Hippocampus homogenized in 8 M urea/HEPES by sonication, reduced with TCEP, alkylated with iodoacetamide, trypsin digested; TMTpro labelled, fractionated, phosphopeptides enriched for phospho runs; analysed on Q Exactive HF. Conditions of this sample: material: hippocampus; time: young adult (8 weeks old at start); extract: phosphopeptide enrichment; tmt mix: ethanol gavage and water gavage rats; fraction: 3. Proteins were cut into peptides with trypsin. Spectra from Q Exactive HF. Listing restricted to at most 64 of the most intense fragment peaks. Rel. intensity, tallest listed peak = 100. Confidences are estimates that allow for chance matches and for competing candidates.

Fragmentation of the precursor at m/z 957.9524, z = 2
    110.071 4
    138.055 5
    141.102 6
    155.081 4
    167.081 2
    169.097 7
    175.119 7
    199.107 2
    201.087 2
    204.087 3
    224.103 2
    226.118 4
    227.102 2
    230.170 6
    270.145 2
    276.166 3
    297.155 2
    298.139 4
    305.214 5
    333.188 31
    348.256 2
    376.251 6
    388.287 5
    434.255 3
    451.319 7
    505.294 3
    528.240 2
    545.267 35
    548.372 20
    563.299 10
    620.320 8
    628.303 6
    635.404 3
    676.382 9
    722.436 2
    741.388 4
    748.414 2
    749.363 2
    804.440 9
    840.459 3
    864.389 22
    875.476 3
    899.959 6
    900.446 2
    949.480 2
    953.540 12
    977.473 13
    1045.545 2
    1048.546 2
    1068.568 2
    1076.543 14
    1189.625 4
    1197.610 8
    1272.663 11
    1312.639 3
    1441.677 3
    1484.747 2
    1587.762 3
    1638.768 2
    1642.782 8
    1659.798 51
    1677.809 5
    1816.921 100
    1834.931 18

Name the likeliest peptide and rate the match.
  (tmtpro)-AEDEDIVLT(ph)PDGTR - 99%

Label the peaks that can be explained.
- y5, 545.267
- y3, 333.188
- b5, 864.389
- b7, 1076.543
- b6, 977.473
- y9-98, 953.540
- b9-98, 1272.663
- b3, 620.320
- y11-98, 1197.610
- y1, 175.119
- b1, 376.251
- y6-98, 628.303
- intact tag, 305.214
- b8, 1189.625
- y7-98, 741.388
- y12-98, 1312.639
- y13-98, 1441.677
- y2, 276.166
- b2, 505.294
- y8-98, 840.459
- b4, 749.363
- b11-98, 1484.747
- y5-17, 528.240
- y10-98, 1068.568
- a1, 348.256
- a7, 1048.546
- a6, 949.480

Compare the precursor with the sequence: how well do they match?
The error is -2.2 ppm relative to the theoretical m/z of 957.9545.